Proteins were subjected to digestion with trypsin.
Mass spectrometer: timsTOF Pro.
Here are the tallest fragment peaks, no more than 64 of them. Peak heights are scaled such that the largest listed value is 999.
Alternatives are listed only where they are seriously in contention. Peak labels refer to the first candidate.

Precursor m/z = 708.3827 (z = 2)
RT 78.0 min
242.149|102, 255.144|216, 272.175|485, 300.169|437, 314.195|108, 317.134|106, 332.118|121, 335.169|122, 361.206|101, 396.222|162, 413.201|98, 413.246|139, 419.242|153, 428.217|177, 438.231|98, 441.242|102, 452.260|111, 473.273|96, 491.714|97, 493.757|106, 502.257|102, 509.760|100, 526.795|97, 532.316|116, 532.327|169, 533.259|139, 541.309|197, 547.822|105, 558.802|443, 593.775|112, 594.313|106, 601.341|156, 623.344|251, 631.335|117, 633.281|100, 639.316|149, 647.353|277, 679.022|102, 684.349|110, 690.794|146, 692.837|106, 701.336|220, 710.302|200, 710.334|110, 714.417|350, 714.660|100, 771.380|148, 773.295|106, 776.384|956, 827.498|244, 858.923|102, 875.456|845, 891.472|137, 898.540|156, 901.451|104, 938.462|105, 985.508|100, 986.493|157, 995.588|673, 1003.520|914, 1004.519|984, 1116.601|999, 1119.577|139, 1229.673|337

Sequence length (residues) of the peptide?
11 residues.

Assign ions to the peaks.
- y3 +MLR, 419.242
- y4 +L, 532.327
- y5 +D, 647.353
- y6 +E, 776.384
- y7 +V, 875.456
- y7++, 438.231
- y8 +Q, 1003.520
- y8++, 502.257
- y9 +I, 1116.601
- y9++, 558.802
- y10 +L, 1229.673
- b2 +WL, 300.169
- b3 +I, 413.246
- b4 +Q, 541.309
- y8-H2O, 985.508
- y8-NH3, 986.493
- y8-NH3++, 493.757
- b5-NH3, 623.344
- a2, 272.175
- internal IQ, 242.149
- y8 isotope, 1004.519

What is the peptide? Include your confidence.
WLIQVEDLMLR [high, 99%]

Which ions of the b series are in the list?
b2, b3 and b4.

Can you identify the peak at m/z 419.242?
That's y3 at m/z 419.242, in other words the last 3 residues (MLR), charge 1+.

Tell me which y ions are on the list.
y3, y4, y5, y6, y7, y8, y9 and y10.